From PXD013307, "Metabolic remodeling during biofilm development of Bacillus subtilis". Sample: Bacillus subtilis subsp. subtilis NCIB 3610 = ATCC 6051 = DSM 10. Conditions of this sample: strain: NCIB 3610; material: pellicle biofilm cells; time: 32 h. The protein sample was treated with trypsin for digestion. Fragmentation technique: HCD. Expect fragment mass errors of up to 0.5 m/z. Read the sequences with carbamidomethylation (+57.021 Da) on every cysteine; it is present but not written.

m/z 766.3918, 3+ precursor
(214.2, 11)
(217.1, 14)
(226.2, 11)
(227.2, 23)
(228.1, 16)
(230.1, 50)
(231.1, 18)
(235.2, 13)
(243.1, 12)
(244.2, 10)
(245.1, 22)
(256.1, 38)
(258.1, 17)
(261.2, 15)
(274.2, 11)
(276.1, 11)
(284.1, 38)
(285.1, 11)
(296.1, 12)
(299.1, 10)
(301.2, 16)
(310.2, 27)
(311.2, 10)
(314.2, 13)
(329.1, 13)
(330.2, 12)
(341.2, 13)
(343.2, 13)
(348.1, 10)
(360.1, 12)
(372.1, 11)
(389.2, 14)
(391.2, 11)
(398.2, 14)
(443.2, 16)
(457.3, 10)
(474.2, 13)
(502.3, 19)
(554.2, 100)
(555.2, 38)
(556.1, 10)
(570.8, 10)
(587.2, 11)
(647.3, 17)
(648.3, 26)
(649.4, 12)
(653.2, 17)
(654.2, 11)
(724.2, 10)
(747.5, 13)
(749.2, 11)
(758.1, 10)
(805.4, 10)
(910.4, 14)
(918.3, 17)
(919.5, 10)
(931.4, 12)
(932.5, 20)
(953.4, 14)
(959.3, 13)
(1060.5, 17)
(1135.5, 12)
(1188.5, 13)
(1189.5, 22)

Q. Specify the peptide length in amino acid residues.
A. It contains 23 residues.

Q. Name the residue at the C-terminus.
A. K = lysine.

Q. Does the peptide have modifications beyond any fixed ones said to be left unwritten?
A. Nope.

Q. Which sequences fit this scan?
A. AAADGGASGFILNAQTQAVPFYK (99%)

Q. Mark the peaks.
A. {"310.2": "y2", "329.1": "b4", "443.2": "b6", "457.3": "y3", "554.2": "y4", "555.2": "y4 M+1", "653.2": "y5", "724.2": "y6", "805.4": "b10", "918.3": "b11", "919.5": "b11 M+1", "953.4": "y8", "1135.5": "y10-NH3"}

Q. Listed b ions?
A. b4, b6, b10 and b11.

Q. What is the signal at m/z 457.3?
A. Ion: y3. m/z: 457.3. Corresponds to the last 3 residues (FYK), charge 1+.

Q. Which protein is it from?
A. Uncharacterized N-acetyltransferase YjcF (yjcF, O31628), residues 93 to 115.